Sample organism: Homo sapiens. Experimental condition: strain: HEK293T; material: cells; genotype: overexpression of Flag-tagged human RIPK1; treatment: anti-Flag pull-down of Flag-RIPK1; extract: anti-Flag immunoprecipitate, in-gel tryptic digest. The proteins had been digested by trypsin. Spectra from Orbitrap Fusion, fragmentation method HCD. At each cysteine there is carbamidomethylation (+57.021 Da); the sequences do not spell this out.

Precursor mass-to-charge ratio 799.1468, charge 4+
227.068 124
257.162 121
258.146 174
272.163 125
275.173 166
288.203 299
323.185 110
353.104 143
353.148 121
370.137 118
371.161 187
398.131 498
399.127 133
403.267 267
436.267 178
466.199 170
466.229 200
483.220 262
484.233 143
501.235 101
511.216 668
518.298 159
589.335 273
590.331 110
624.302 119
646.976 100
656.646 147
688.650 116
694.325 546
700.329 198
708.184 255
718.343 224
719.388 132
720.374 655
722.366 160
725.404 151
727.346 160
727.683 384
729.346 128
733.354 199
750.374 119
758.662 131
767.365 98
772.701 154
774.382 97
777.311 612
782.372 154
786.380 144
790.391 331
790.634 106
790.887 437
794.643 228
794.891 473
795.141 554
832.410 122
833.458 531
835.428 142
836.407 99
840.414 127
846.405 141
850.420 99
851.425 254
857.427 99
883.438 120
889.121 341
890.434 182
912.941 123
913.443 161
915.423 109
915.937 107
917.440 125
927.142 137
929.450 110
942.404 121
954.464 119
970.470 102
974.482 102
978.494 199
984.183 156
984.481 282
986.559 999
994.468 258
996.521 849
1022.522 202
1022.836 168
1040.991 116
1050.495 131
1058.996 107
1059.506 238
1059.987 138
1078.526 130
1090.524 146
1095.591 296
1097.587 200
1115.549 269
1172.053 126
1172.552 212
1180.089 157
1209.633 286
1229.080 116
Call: EDGNILGHKLEYNYNSHNVYIMADKQK
Certainty: 99%
Chemical formula: C140H213N39O45S; Theoretical neutral mass: 3192.5298 Da; Mass error: +8.8 ppm; Matched intensity: 48%; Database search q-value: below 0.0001
Matched peaks: 227.068 b2-H2O; 257.162 y2-H2O; 258.146 y2-NH3; 275.173 y2; 323.185 int GHK; 398.131 b4-H2O; 403.267 y3; 436.267 int LGHK; 511.216 b5-H2O; 518.298 y4; 589.335 y5; 624.302 b6-H2O; 700.329 b18^3; 720.374 y6; 733.354 b19^3; 774.382 y13^2; 794.643 precursor-H2O^4; 794.891 precursor-NH3^4; 795.141 precursor-NH3^4+i; 832.410 y20^3; 833.458 y7; 851.425 y21^3; 889.121 y22^3; 912.941 y15^2; 913.443 y15^2+i; 915.423 b16-H2O^2; 978.494 y8-H2O; 994.468 y16^2; 996.521 y8; 1040.991 b18-H2O^2; 1050.495 y17-NH3^2; 1058.996 y17^2; 1059.506 y17^2+i; 1090.524 b19-H2O^2; 1095.591 y9; 1115.549 y18^2; 1172.053 b20-H2O^2; 1172.552 b20-NH3^2; 1209.633 y10; 1229.080 b21-NH3^2